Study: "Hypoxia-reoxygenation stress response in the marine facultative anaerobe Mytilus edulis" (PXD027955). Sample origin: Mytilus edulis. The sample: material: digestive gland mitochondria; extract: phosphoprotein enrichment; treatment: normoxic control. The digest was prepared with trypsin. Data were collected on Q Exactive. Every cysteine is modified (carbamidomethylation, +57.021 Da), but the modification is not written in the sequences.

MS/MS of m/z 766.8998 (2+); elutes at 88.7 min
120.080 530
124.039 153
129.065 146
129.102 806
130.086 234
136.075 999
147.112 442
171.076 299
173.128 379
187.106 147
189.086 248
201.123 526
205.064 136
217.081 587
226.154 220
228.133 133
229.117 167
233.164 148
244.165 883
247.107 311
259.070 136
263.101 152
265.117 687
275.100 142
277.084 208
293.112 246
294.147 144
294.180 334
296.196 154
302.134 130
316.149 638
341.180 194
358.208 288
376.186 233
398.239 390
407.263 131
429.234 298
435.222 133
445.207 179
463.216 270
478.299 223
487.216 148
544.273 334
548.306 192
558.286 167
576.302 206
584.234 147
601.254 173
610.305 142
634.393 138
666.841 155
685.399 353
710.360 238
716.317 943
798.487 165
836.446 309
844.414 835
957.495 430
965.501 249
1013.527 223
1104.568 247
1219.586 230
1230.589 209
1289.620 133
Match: ISLDFIKGDADNPK (99%)
Mass error: -2.1 ppm; Backbone bonds with an ion: 11 of 13; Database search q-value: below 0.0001; Protein match: Malectin-B,Malectin-A,Malectin (MEDL_4312, A0A8S3Q367); Species: Mytilus edulis; Precursor neutral mass: 1531.785 Da
Peak assignments:
immonium F: 120.08
y1-H2O: 129.10
y1-NH3: 130.09
y1: 147.11
a2: 173.13
b2: 201.12
y2-H2O: 226.15
int LD: 229.12
y2: 244.17
int DF: 263.10
b3-H2O: 296.20
int SLD: 316.15
y3-NH3: 341.18
y3: 358.21
int LDF: 376.19
b4: 429.23
int SLDF: 463.22
y5: 544.27
a5: 548.31
b5-H2O: 558.29
b5: 576.30
y11++: 610.31
y12++: 666.84
y13++: 710.36
y7: 716.32
y8: 844.41
y9: 957.50
y10: 1104.57
y11: 1219.59
b12: 1289.62
Probable co-eluting peptide: EYEM[Oxidation]ESDGVALFK (2+), giving b2 293.11, y2 294.18, y3 407.26, y4 478.30, y6 634.39, y8 836.45